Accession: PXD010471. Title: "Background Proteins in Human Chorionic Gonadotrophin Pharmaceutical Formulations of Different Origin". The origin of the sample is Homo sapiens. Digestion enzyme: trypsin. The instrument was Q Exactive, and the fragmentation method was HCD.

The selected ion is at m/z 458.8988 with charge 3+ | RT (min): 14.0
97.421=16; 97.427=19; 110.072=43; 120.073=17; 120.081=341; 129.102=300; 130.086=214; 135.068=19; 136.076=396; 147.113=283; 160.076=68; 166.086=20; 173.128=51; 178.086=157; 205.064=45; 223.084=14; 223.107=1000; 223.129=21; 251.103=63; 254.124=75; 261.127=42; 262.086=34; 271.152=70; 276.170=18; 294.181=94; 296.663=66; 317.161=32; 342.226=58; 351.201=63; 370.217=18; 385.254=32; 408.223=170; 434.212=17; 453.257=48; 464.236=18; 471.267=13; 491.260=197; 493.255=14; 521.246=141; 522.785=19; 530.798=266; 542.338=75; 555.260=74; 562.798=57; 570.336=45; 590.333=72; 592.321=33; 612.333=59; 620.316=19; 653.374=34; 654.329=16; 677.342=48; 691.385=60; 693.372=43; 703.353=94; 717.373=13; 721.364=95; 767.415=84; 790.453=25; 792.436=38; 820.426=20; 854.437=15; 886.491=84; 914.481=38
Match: SYNRVTVM[Oxidation]GGFK
Match confidence: very high, 99%
Elemental formula: C60H95N17O18S
Calculated monoisotopic mass: 1373.6762 Da
Matched intensity: 76%
Bond coverage: 9 of 11
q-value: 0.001
Assignments: {"immonium F": 120.081, "y1-H2O": 129.102, "y1-NH3": 130.086, "immonium Y": 136.076, "y1": 147.113, "internal M[Oxidation]G": 205.064, "a2": 223.107, "b2": 251.103, "b4 2+": 261.127, "internal M[Oxidation]GG": 262.086, "internal NR": 271.152, "y2-H2O": 276.170, "y2": 294.181, "y3": 351.201, "internal NRV": 370.217, "y4": 408.223, "internal YNR": 434.212, "internal NRVT": 471.267, "y5-CH4SO": 491.260, "a4": 493.255, "b4": 521.246, "y10-CH4SO 2+": 530.798, "y5": 555.260, "y10 2+": 562.798, "y6-CH4SO": 590.333, "a5": 592.321, "b5": 620.316, "y6": 654.329, "a6": 693.372, "b6-H2O": 703.353, "b6": 721.364, "a7": 792.436, "b7": 820.426, "y8": 854.437}